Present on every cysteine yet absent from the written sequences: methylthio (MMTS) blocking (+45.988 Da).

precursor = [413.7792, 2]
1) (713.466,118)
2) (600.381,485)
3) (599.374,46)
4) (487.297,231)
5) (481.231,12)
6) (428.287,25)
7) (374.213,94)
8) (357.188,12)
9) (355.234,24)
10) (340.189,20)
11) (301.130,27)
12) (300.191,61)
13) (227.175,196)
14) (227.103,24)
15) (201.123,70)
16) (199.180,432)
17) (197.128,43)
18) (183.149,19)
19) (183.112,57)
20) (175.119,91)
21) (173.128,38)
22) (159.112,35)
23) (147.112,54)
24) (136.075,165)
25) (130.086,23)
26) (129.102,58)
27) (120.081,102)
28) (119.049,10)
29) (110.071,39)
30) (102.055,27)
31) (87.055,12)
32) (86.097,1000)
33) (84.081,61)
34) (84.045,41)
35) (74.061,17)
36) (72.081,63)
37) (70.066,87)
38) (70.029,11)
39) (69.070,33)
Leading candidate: ILIIQAR
Confidence: 99%
Mods: none | Molecular formula: C38H71N11O9 | Mass error: +0.3 ppm | Explained intensity: 69% | Order not fixed by the main ion series: Q5-A6
Ion assignments: 86.097 imm L/I, 600.381 y5, 199.180 a2, 487.297 y4, 227.175 b2, 713.466 y6, 374.213 y3, 175.119 y1, 84.045 imm Q-NH3, 355.234 internal-IIQ, 357.188 y3-NH3

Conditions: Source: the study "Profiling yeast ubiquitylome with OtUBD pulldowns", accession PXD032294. Biological source: Saccharomyces cerevisiae. The study tests an affinity resin built from a high-affinity ubiquitin-binding domain (OtUBD) for enriching ubiquitylated proteins from budding yeast lysates. One experiment compares OtUBD resin with a control resin under native and denaturing lysis. A second compares OtUBD-enriched ubiquitylomes of wild-type yeast with E3 ligase deletion strains (bre1Δ, pib1Δ) by label-free quantitation. Sample conditions: material: whole cell lysate, affinity pulldown eluate; medium: YPD; time: mid-exponential phase. Protease: trypsin. Acquired on Q Exactive.